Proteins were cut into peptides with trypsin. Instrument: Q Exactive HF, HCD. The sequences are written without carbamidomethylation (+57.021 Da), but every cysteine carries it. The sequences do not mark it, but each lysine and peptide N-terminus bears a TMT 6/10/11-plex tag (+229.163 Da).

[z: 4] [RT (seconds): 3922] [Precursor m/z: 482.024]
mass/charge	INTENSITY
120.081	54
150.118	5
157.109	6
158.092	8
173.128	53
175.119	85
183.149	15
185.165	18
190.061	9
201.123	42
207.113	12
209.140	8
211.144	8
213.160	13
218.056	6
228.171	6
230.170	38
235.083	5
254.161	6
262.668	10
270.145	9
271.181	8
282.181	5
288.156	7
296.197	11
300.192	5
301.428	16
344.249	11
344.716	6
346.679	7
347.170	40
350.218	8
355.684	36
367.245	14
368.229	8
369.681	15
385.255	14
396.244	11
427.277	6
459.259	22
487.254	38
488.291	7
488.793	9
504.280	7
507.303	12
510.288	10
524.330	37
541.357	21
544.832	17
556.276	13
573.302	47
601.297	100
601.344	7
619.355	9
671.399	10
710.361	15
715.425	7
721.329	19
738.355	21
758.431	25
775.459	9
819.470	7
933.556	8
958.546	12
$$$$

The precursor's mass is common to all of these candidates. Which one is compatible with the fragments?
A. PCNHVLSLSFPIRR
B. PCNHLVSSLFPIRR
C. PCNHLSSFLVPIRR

The answer is A.

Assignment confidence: 99%
Assignments:
| m/z | ion |
|---|---|
| 601.297 | b3 |
| 175.119 | y1 |
| 120.081 | immonium F |
| 173.128 | LS-CO internal |
| 573.302 | a3 |
| 201.123 | LS internal |
| 230.170 | intact tag |
| 487.254 | b2 |
| 524.330 | y4-NH3 |
| 758.431 | y6-NH3 |
| 459.259 | a2 |
| 738.355 | b4 |
| 541.357 | y4 |
| 721.329 | b4-NH3 |
| 185.165 | VL-CO internal |
| 544.832 | y9²⁺ |
| 369.681 | b4²⁺ |
| 183.149 | PI-CO internal |
| 710.361 | a4 |
| 367.245 | PIR internal |
| 213.160 | VL internal |
| 958.546 | y8-NH3 |
| 671.399 | y5-NH3 |
| 262.668 | y4-NH3²⁺ |
| 270.145 | SLS-H2O internal |
| 775.459 | y6 |
| 271.181 | y4²⁺ |
| 211.144 | PI internal |
| 350.218 | HVL internal |
| 158.092 | y1-NH3 |
| 288.156 | SLS internal |
| 488.291 | y8²⁺ |
| 344.716 | y5²⁺ |
| 157.109 | y1-H2O |
| 427.277 | y3-NH3 |
| 300.192 | VLS internal |
| 282.181 | VLS-H2O internal |